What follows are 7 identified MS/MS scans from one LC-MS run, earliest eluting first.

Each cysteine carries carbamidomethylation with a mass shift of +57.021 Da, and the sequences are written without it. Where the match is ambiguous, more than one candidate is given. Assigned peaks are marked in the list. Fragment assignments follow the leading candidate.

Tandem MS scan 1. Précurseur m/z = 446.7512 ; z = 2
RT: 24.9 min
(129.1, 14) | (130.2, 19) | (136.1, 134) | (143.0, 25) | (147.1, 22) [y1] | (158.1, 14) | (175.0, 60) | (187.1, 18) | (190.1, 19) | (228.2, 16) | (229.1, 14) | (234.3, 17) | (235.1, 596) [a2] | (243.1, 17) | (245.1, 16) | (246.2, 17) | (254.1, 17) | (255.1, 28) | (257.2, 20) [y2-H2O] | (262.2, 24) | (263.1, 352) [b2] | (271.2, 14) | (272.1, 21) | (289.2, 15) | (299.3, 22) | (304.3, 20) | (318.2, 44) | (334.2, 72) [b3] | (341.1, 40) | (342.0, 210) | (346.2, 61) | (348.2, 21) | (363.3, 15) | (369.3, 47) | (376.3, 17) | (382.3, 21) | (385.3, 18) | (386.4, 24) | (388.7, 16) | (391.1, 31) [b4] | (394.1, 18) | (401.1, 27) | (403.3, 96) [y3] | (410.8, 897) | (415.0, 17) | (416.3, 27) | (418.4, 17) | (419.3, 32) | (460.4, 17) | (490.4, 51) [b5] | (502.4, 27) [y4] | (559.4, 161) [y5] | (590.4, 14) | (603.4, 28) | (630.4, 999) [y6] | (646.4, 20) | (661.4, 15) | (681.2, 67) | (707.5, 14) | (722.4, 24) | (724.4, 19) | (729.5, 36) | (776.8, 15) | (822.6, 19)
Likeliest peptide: YVAGVQQK [very high]
Calculated mass: 891.4814 Da

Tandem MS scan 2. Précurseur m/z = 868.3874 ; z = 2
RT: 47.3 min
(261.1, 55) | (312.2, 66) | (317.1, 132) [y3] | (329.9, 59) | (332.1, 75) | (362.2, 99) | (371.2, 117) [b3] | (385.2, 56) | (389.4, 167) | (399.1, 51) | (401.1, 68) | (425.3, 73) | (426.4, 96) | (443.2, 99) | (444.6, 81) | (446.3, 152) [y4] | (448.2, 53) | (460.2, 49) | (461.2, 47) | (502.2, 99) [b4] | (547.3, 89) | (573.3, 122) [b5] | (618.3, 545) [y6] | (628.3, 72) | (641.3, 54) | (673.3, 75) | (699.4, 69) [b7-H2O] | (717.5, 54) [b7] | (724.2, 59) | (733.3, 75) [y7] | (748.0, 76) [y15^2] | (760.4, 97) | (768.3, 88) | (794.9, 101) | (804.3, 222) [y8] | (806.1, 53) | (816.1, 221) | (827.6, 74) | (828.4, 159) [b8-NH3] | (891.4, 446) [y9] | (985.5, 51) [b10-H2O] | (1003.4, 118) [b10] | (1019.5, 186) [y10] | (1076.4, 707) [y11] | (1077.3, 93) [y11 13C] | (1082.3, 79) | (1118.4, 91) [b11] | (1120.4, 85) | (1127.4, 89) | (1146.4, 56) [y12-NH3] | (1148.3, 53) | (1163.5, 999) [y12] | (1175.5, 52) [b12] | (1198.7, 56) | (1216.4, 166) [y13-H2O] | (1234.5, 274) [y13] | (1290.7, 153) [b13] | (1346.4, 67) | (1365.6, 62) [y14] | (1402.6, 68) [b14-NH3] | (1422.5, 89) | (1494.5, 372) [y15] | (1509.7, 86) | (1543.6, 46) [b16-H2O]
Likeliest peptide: IQEMASGQSADGDEAAR [very high]
Calculated mass: 1734.7479 Da; Protein's organism: Leishmania donovani

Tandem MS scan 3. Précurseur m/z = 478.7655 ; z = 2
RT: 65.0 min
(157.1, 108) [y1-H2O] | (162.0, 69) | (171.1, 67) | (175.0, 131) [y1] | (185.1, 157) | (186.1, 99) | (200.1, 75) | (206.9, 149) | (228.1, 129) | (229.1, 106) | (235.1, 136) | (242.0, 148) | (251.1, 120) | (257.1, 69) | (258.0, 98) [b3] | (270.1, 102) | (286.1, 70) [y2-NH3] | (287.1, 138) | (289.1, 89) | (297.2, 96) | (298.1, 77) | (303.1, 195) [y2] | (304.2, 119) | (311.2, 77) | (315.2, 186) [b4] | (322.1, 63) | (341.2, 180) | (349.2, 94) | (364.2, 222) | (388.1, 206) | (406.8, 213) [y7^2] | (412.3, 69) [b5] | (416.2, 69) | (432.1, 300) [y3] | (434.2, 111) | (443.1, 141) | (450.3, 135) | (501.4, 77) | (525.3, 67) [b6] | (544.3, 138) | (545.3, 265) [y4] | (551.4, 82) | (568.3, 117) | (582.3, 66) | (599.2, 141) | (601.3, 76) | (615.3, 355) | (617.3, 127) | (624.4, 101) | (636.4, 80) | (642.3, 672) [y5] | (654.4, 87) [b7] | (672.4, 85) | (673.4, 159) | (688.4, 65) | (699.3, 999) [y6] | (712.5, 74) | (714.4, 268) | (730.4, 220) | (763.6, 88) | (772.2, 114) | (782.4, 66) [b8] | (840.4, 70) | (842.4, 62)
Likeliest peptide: SGLGPLEQR [very high]
Calculated mass: 955.5087 Da

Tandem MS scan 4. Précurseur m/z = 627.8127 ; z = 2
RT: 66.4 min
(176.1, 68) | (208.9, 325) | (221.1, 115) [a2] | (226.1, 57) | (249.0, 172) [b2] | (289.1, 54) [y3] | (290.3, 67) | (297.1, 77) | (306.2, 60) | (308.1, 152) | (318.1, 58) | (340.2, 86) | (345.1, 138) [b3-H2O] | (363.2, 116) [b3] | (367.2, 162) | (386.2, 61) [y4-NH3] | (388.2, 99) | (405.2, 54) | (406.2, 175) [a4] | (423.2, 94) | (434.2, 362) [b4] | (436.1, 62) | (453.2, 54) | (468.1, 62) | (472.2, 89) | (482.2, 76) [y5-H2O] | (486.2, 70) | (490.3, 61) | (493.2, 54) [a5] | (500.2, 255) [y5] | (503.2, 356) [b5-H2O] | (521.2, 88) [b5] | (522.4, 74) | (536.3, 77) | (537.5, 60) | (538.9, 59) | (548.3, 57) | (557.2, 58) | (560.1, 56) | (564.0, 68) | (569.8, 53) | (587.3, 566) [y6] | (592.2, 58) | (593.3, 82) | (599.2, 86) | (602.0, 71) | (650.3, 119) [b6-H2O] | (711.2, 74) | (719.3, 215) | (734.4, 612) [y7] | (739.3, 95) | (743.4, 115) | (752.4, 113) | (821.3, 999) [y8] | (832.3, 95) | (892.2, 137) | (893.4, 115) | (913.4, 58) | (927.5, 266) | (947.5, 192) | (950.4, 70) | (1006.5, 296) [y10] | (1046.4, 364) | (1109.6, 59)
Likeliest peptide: FTNASFSPNAAK [very high]
Calculated mass: 1253.6041 Da; Protein's organism: Leishmania donovani

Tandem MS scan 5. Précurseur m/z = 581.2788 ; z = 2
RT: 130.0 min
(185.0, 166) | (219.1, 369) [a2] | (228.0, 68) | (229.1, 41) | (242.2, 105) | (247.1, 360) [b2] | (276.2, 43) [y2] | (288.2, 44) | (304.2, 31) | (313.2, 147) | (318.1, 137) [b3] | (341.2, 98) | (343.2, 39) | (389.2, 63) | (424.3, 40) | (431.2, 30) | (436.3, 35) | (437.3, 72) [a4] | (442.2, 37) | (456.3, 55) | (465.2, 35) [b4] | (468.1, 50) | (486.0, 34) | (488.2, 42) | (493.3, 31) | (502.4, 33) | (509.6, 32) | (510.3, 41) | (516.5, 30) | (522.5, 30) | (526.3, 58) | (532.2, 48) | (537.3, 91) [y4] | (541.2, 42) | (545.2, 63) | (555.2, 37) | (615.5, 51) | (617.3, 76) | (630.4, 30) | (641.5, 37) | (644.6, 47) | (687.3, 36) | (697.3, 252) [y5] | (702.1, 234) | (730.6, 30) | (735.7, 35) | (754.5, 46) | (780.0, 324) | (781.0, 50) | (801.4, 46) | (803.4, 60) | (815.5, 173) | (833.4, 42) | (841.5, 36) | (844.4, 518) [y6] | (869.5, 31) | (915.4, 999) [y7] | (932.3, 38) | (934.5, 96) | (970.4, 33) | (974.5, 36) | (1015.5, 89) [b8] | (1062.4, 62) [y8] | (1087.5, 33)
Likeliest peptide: VFAFCNFEK [very high]
Calculated mass: 1160.5325 Da; Protein's organism: Leishmania donovani

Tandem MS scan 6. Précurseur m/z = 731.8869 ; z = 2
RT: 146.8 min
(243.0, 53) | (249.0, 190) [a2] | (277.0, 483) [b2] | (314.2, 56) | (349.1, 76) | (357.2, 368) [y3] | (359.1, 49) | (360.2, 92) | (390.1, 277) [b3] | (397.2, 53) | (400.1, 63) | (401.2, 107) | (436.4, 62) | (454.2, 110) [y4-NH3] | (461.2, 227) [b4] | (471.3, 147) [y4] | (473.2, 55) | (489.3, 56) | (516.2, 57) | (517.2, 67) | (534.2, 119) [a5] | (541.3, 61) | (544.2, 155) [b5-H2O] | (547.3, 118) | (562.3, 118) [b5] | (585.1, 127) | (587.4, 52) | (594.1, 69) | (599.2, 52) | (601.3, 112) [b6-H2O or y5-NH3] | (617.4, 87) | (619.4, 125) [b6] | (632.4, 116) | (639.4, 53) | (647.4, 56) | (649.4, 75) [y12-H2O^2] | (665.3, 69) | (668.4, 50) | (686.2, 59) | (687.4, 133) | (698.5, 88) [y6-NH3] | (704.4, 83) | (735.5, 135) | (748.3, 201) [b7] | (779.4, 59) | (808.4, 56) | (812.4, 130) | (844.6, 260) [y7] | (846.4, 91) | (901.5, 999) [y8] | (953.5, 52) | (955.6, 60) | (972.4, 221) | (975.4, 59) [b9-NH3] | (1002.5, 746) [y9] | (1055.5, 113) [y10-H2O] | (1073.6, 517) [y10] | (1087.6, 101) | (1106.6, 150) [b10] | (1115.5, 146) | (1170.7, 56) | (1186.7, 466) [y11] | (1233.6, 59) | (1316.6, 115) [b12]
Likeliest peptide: FEIATGEPFNPIK [very high]
Calculated mass: 1461.7504 Da; Protein's organism: Leishmania donovani

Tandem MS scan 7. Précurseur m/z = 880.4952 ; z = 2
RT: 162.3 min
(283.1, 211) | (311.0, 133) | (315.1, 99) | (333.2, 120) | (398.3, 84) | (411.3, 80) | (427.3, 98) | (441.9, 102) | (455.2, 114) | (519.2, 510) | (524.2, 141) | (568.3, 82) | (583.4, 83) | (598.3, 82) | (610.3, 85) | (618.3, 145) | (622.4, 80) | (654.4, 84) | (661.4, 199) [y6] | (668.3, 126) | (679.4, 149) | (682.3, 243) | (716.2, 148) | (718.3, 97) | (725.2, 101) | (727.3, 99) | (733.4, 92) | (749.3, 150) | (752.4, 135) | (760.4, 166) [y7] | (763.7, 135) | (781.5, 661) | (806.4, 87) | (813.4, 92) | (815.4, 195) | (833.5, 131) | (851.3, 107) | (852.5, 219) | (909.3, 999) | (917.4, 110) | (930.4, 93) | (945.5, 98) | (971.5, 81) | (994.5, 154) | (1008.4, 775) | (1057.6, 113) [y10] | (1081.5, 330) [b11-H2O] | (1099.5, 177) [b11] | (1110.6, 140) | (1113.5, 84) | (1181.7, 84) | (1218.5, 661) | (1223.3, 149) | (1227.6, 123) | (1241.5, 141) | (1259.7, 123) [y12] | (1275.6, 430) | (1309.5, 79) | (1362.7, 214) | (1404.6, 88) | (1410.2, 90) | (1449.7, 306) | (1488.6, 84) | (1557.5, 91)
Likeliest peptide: GCVLASDIALVNVTISK [high]
Calculated mass: 1758.9550 Da

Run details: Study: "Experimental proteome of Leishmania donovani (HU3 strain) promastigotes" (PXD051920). Organism(s): Leishmania donovani. Mid-log promastigotes lysed in SDS/urea buffer; S-Trap trypsin digestion or short-run SDS-PAGE in-gel digestion with trypsin or chymotrypsin; C18 desalting; nanoLC (180 min gradient, C18) on LTQ-Orbitrap Velos Pro, top-20 DDA with dynamic exclusion. Sample details: strain: HU3; material: promastigote cells; time: mid-logarithmic growth phase; medium: RPMI with 10% fetal bovine serum and hemin. The sample was digested using trypsin. The instrument in this experiment was LTQ Orbitrap Velos. MS2 resolution: low (0.5 m/z tolerance).